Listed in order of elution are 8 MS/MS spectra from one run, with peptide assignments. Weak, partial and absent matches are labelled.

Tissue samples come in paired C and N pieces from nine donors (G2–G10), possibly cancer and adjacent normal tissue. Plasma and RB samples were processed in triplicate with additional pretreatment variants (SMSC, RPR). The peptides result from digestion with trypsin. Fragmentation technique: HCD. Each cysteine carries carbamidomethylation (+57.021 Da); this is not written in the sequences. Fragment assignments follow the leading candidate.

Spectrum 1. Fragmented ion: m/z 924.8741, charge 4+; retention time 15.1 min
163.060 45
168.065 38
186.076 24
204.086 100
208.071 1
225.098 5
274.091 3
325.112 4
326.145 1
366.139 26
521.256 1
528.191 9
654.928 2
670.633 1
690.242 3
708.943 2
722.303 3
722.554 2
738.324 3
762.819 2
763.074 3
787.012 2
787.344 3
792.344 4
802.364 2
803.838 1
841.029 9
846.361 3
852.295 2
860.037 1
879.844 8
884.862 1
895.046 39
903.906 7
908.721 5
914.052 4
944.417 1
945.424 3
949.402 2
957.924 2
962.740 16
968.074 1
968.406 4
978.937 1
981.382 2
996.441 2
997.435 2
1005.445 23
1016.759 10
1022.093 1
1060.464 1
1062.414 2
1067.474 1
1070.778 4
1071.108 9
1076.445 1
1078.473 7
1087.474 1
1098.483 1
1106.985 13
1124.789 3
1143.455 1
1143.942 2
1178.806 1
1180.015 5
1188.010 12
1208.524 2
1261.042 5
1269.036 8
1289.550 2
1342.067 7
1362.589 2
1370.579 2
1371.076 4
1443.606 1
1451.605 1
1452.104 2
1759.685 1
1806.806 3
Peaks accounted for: nothing assigned
Sequence: no peptide assigned

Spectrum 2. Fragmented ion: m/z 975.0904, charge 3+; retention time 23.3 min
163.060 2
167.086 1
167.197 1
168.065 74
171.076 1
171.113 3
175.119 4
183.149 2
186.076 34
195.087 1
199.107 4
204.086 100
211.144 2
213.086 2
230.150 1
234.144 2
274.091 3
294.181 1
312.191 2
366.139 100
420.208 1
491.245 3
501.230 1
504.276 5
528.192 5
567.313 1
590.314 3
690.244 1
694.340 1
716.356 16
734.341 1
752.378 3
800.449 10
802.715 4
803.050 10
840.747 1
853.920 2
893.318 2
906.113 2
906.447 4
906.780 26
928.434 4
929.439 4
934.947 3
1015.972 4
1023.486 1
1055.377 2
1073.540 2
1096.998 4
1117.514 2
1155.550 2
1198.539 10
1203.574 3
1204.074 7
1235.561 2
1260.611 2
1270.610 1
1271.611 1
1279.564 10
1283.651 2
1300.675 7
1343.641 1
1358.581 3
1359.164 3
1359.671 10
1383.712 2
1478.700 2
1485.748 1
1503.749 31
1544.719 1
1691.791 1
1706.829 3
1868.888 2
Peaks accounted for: 234.144 (y2 +SK), 420.208 (y4 +AD), 491.245 (y5 +A), 590.314 (y6 +V), 800.449 (y8 +PI), 1073.540 (y11 +GTD), 501.230 (b5), 694.340 (b7-NH3), 168.065 (oxonium HexNAc-2H2O), 186.076 (oxonium HexNAc-H2O), 204.086 (oxonium HexNAc), 366.139 (oxonium HexHexNAc), 528.192 (oxonium Hex2HexNAc), 752.378 (Y1 2+), 853.920 (Y2 2+), 934.947 (Y3 2+), 1015.972 (Y4 2+), 1096.998 (Y5 2+), 1300.675 (Y0), 1503.749 (Y1), 1706.829 (Y2), 1868.888 (Y3), 171.113 (internal VA), 183.149 (internal PI-CO), 211.144 (internal PI), 213.086 (internal DP), 567.313 (internal PIVAAD)
Sequence: LN[+1622.5816]GTDPIVAADSK - 0.90
Precursor error: +0.2 ppm | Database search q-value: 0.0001 | Order not shown by the fragments: L1-N2, G3-D5, P6-I7, A10-D11, S12-K13

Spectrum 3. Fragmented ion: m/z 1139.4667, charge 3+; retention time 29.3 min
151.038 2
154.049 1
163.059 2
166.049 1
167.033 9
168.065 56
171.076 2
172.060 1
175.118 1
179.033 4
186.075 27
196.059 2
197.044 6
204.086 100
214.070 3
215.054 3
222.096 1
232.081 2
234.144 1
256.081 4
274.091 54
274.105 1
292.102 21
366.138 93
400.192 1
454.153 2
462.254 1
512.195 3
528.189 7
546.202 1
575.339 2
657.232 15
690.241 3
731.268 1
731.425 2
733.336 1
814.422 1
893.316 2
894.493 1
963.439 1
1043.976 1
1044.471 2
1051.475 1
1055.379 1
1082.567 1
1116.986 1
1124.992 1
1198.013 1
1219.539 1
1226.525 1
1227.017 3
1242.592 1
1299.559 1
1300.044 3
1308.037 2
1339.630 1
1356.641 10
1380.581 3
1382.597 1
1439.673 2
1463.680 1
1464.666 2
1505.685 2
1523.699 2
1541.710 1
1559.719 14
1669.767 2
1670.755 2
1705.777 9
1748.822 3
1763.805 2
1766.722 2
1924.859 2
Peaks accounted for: 234.144 (y2 +SK), 462.254 (y4 +DI), 575.339 (y5 +L), 731.425 (y7 +GV), 894.493 (y8 +Y), 1082.567 (y10 +TS), 1242.592 (y11 +C), 168.065 (oxonium HexNAc-2H2O), 186.075 (oxonium HexNAc-H2O), 204.086 (oxonium HexNAc), 274.091 (oxonium NeuAc-H2O), 292.102 (oxonium NeuAc), 366.138 (oxonium HexHexNAc), 512.195 (oxonium HexHexNAcFuc), 528.189 (oxonium Hex2HexNAc), 657.232 (oxonium HexHexNAcNeuAc), 1124.992 (Y5 2+), 1356.641 (Y0), 1559.719 (Y1), 1705.777 (Y1+Fuc), 1924.859 (Y3)
Sequence: N[+2059.7349]CTSYGVLDISK - 0.90
Precursor error: +1.2 ppm | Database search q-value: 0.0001 | Order not shown by the fragments: T3-S4, G6-V7, D9-I10, S11-K12

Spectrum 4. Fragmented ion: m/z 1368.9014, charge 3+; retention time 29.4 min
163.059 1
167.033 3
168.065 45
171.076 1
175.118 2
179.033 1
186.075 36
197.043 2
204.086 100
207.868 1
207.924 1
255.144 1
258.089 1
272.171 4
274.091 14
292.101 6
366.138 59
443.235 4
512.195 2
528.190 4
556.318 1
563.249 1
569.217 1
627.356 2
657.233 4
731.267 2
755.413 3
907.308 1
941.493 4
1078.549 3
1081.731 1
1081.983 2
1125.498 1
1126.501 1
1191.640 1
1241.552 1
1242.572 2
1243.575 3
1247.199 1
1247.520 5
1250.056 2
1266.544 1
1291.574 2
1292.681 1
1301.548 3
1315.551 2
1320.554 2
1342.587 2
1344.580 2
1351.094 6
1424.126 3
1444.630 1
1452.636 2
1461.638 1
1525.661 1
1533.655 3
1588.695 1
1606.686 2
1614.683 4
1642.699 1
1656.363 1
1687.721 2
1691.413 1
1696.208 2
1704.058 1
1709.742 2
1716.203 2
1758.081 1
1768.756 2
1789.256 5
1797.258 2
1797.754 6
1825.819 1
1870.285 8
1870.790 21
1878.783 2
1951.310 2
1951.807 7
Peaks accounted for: 175.118 (y1 +R), 272.171 (y2 +P), 443.235 (y4 +GN), 556.318 (y5 +I), 627.356 (y6 +A), 755.413 (y7 +Q), 941.493 (y8 +W), 1078.549 (y9 +H), 1191.640 (y10 +L), 1292.681 (y11 +T), 907.308 (b9), 255.144 (y2-NH3), 168.065 (oxonium HexNAc-2H2O), 186.075 (oxonium HexNAc-H2O), 204.086 (oxonium HexNAc), 366.138 (oxonium HexHexNAc), 512.195 (oxonium HexHexNAcFuc), 528.190 (oxonium Hex2HexNAc), 1351.094 (Y1 2+), 1424.126 (Y1+Fuc 2+), 1452.636 (Y2 2+), 1525.661 (Y2+Fuc 2+), 1533.655 (Y3 2+), 1614.683 (Y4 2+)
Sequence: CSGDGLDSDGNQTLHWQAIGNPR, glycosylated (about 1607 Da of glycan, composition uncertain) - 0.90

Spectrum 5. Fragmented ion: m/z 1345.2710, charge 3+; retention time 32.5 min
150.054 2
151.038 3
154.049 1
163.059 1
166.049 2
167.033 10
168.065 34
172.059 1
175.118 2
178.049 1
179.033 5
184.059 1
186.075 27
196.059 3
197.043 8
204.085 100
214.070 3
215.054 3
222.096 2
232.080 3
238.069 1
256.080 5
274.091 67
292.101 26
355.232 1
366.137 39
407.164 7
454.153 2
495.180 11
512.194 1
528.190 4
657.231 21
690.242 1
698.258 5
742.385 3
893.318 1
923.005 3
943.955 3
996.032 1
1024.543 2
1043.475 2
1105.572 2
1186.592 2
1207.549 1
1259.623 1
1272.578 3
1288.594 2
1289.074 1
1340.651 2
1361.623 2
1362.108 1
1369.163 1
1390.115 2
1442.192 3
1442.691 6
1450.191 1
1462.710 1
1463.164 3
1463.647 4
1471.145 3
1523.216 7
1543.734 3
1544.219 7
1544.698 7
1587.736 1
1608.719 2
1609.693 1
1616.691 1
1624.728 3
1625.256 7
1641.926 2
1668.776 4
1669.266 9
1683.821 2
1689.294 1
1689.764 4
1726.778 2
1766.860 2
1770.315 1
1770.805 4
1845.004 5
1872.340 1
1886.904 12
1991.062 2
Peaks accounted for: nothing assigned
Sequence: no confident match

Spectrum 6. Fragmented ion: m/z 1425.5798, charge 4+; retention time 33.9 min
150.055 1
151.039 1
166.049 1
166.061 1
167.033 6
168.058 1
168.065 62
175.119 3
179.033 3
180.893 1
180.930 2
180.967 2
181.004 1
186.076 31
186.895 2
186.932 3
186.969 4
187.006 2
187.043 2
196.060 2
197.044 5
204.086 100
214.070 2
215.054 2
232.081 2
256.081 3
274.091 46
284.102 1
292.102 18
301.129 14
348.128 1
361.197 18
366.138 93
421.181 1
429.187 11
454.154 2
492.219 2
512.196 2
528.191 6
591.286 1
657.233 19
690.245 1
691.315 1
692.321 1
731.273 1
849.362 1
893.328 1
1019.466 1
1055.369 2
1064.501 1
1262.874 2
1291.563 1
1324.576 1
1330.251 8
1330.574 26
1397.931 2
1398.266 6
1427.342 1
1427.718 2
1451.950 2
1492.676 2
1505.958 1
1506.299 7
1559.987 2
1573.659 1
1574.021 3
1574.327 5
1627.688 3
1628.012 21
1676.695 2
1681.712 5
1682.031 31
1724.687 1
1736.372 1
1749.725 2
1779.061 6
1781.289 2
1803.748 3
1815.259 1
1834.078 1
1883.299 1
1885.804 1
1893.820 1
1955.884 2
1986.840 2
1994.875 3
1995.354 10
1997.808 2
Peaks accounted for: 175.119 (y1 +R), 361.197 (y2 +W), 691.315 (y5 +SQD), 301.129 (b2 +YH), 429.187 (b3 +Q), 849.362 (b7), 1019.466 (b9 +AV), 1492.676 (b14), 168.065 (oxonium HexNAc-2H2O), 186.076 (oxonium HexNAc-H2O), 204.086 (oxonium HexNAc), 274.091 (oxonium NeuAc-H2O), 292.102 (oxonium NeuAc), 366.138 (oxonium HexHexNAc), 528.191 (oxonium Hex2HexNAc), 657.233 (oxonium HexHexNAcNeuAc), 1397.931 (Y2 3+), 1451.950 (Y3 3+), 1505.958 (Y4 3+), 1559.987 (Y5 3+), 421.181 (internal PGHE), 492.219 (internal PGHEA), 591.286 (internal PGHEAV), 1398.266 (Y2 3+ iso1)
Sequence: YHQPGHEAVTSAVDQLQQEFHCCGSNNSQDWR with an N-glycan of about 1914 Da, composition not settled - 0.90

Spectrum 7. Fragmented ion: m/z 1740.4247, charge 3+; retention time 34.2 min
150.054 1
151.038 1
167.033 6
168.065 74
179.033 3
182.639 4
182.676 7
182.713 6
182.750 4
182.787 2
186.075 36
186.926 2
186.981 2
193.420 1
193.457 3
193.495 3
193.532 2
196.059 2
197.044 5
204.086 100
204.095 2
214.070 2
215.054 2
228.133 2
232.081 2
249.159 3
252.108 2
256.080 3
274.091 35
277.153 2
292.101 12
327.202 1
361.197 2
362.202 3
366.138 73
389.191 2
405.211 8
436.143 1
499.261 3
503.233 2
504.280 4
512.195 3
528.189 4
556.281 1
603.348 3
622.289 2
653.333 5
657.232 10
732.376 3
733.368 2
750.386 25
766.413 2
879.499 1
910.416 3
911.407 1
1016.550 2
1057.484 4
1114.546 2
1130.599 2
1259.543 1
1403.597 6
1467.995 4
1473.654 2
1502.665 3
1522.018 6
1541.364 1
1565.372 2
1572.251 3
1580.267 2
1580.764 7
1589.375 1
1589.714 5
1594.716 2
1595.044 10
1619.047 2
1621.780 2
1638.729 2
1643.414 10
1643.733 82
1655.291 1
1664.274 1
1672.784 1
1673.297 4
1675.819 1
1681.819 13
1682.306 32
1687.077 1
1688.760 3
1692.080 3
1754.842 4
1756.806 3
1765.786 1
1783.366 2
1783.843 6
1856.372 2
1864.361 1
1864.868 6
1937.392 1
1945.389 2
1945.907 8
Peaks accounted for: 362.202 (y3 +NTK), 499.261 (y4 +H), 556.281 (y5 +G), 653.333 (y6 +P), 750.386 (y7 +P), 910.416 (y8 +C), 1057.484 (y9 +F), 1259.543 (y11 +SD), 1403.597 (y13 +GS), 1502.665 (y14 +V), 1688.760 (y16 +SV), 277.153 (b2 +YI), 405.211 (b3 +Q), 504.280 (b4 +V), 603.348 (b5 +V), 766.413 (b6 +Y), 879.499 (b7 +L), 1016.550 (b8 +H), 1130.599 (b9 +N), 732.376 (y7-H2O), 1783.843 (y17-H2O), 249.159 (a2), 168.065 (oxonium HexNAc-2H2O), 186.075 (oxonium HexNAc-H2O), 204.086 (oxonium HexNAc), 274.091 (oxonium NeuAc-H2O), 292.101 (oxonium NeuAc), 366.138 (oxonium HexHexNAc), 512.195 (oxonium HexHexNAcFuc), 528.189 (oxonium Hex2HexNAc), 657.232 (oxonium HexHexNAcNeuAc), 1580.267 (Y0 2+), 1754.842 (Y1+Fuc 2+), 1856.372 (Y2+Fuc 2+), 1864.361 (Y3 2+), 1945.389 (Y4 2+), 228.133 (internal QV), 252.108 (internal HN), 327.202 (internal QVV), 389.191 (internal PPGH), 503.233 (internal PPGHN), 1580.764 (Y0 2+ iso1), 1945.907 (Y4 2+ iso1)
Sequence: YIQVVYLHNNN[+2059.7349]ISVVGSSDFCPPGHNTK - 0.90
Precursor error: -1.3 ppm | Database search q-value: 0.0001 | Order not shown by the fragments: Y1-I2, N10-I12, S13-V14, G16-S17, S18-D19, N26-K28

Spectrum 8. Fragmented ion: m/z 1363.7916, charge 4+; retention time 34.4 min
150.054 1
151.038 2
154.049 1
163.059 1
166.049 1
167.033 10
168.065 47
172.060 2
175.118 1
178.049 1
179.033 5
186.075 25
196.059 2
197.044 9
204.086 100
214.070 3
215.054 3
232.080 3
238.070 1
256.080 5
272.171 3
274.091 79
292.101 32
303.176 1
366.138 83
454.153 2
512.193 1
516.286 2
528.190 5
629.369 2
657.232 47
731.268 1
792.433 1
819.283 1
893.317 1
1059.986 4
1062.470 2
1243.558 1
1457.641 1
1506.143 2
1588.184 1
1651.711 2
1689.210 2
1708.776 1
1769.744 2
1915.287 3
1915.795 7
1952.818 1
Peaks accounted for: nothing assigned
Sequence: unidentified